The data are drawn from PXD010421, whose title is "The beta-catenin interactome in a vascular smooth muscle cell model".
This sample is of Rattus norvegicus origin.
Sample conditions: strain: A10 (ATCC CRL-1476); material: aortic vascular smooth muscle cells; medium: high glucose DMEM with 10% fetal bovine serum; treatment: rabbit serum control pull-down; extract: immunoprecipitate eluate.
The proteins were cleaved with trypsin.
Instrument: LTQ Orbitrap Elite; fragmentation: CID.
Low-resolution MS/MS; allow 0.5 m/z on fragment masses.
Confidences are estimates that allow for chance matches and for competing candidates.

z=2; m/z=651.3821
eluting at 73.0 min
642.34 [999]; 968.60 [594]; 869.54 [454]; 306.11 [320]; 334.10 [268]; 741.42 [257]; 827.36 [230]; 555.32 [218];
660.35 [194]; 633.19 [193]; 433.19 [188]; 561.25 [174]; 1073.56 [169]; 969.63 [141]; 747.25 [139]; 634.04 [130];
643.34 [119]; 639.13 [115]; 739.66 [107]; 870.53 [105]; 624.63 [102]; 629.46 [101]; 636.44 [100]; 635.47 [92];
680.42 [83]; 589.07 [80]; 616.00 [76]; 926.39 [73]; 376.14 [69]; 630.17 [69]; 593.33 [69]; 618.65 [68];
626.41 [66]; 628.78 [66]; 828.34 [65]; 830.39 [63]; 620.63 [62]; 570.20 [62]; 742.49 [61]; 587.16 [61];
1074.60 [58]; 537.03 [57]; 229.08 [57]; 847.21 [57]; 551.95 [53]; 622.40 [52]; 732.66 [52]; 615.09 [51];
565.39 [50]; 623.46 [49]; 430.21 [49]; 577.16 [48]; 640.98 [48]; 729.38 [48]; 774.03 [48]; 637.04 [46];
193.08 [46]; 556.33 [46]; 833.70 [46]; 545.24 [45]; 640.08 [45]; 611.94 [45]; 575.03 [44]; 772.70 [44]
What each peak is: 555.32 [y5] | 741.42 [y7] | 869.54 [y8] | 968.60 [y9] | 334.10 [b2] | 433.19 [b3] | 561.25 [b4] | 660.35 [b5] | 747.25 [b6] | 729.38 [b6-H2O] | 827.36 [b7-NH3] | 193.08 [a1] | 306.11 [a2] | 556.33 [y5 isotope] | 742.49 [y7 isotope] | 828.34 [b7-NH3 isotope] | 870.53 [y8 isotope] | 969.63 [y9 isotope]
Hits: {"[Carbamidomethyl]-YIVQVSPLGIR": "70%"}